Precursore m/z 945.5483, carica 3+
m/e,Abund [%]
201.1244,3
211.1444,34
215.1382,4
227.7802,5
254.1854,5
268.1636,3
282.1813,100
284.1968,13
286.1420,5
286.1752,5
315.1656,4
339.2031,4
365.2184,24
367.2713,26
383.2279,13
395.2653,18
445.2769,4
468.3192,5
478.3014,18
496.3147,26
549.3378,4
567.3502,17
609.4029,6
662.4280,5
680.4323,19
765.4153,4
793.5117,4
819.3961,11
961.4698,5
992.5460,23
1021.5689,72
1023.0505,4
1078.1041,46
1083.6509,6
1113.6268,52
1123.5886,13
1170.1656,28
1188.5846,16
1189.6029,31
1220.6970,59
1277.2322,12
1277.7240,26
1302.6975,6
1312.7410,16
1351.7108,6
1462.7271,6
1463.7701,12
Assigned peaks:
| m/z | ion |
|---|---|
| 765.4153 | y6 |
| 992.5460 | y9 +GGL |
| 1123.5886 | y10 +M |
| 1021.5689 | y19 2+ |
| 1078.1041 | y20 2+ +L |
| 1113.6268 | y21 2+ +A |
| 1170.1656 | y22 2+ +L |
| 1220.6970 | y23 2+ +T |
| 1277.2322 | y24 2+ +I |
| 1312.7410 | y25 2+ +A |
| 211.1444 | b2 +LP |
| 282.1813 | b3 +A |
| 395.2653 | b4 +I |
| 496.3147 | b5 +T |
| 609.4029 | b6 +L |
| 680.4323 | b7 +A |
| 793.5117 | b8 +L |
| 478.3014 | b5-H2O |
| 662.4280 | b7-H2O |
| 254.1854 | a3 |
| 367.2713 | a4 |
| 468.3192 | a5 |
| 201.1244 | internal LS |
| 215.1382 | internal IT |
| 268.1636 | internal AIT-H2O |
| 286.1752 | internal AIT |
| 315.1656 | internal SVQ |
| 383.2279 | internal PAIT |
| 567.3502 | internal PAITLA |
| 1277.7240 | y24 2+ iso1 |
Rank 1: LPAITLALPERPVLGGIMGGLSVQYLR
ID confidence: 90%
Modified residues: none
Molecular formula: C130H220N34O34S
Calculated monoisotopic mass: 2833.6252 Da
Bonds covered: 10 of 26
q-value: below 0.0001
Protein match: Organic solvent tolerance protein (MXAN_2708, Q1D8U8)
Measured neutral mass: 2833.623 Da

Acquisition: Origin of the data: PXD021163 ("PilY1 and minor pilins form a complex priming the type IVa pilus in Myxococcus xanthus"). Sample species: Myxococcus xanthus DK 1622. Proteolytic enzyme: trypsin. The instrument in this experiment was Q Exactive.